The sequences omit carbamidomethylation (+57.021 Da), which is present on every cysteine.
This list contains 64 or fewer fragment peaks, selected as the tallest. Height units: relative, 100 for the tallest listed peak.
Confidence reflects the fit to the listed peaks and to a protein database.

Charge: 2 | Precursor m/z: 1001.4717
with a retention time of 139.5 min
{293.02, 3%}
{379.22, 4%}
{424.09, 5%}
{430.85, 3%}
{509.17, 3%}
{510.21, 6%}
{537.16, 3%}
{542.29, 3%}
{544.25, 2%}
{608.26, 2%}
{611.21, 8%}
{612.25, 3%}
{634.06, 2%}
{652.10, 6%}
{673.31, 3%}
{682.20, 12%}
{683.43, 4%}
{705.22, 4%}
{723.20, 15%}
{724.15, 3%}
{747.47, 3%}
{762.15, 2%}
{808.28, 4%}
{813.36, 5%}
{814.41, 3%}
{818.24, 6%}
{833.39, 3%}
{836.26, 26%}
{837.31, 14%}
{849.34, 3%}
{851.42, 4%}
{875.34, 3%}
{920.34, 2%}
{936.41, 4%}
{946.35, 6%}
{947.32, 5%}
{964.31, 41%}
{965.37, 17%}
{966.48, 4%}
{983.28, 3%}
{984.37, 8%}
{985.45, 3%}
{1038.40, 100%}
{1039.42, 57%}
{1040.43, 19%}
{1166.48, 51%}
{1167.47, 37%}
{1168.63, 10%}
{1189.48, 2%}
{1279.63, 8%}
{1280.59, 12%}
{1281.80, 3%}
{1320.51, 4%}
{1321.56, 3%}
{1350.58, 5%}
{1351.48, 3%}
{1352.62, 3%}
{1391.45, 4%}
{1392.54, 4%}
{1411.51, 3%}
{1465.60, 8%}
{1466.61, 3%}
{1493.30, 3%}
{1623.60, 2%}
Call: YEMLDAIQPQMATMFRG (99%)
Theoretical neutral mass: 2000.9158 Da; Matched intensity: 81%; Source protein: Uncharacterized protein YbjX (ybjX, P75829); Location: 314-330; Measured neutral mass: 2000.929 Da; Stretches of unproven order: Y1-E2, P9-Q10, F15-G17
Matched peaks:
1038.40  y9
1039.42  y9 M+1
1166.48  y10
964.31  b8
1167.47  y10 M+1
836.26  b7
965.37  b8 M+1
723.20  b6
837.31  b7 M+1
682.20  y6
611.21  y5
1279.63  y11
1465.60  y13
946.35  b8-H2O
818.24  b7-H2O
510.21  y4
652.10  b5
424.09  b3
813.36  y7
1350.58  y12
936.41  a8
1391.45  b12
1320.51  b11
1392.54  b12 M+1
705.22  b6-H2O
808.28  a7
379.22  y3
1321.56  b11 M+1
1351.48  y12 M+1
1466.61  y13 M+1
537.16  b4
293.02  b2
814.41  y7 M+1
612.25  y5 M+1
509.17  a4
724.15  b6 M+1
1623.60  b14
1189.48  b10

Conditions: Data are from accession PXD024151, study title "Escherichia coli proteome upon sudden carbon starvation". Sample from Escherichia coli. Experimental condition: material: cells. Protease: trypsin. Note that the data were acquired on LTQ Orbitrap Elite with CID fragmentation. Low-resolution MS/MS; allow 0.5 m/z on fragment masses.